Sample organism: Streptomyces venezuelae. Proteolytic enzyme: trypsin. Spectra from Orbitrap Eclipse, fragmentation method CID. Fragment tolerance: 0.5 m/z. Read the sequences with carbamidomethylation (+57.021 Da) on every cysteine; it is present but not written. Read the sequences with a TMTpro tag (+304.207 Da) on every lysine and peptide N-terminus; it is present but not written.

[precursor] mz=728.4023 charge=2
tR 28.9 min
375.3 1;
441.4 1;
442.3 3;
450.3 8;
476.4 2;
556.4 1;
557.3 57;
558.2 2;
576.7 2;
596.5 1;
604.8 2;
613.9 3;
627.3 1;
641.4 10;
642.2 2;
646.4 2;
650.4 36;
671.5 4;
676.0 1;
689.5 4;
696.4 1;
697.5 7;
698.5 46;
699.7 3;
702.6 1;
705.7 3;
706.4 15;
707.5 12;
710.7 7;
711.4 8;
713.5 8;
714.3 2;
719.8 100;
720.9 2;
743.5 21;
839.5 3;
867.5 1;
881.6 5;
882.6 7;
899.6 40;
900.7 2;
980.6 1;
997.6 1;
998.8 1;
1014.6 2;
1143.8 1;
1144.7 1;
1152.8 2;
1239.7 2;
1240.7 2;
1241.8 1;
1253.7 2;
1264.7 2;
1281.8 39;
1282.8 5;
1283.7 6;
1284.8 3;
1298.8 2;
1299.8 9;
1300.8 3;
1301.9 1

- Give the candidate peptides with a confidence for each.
  HDRPGLTAER [near certain, 99%]

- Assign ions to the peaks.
  375.3 = y3, 442.3 = b1, 450.3 = y8^2, 476.4 = y4, 557.3 = b2, 558.2 = b2 isotope, 641.4 = b9^2, 646.4 = y6, 713.5 = b3, 714.3 = b3 isotope, 719.8 = precursor-18^2, 743.5 = y7, 839.5 = a5, 867.5 = b5, 881.6 = y8-18, 882.6 = y8-17, 899.6 = y8, 900.7 = y8 isotope, 980.6 = b6, 1281.8 = b9, 1282.8 = b9 isotope

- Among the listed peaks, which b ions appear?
  b1, b2, b3, b5, b6 and b9.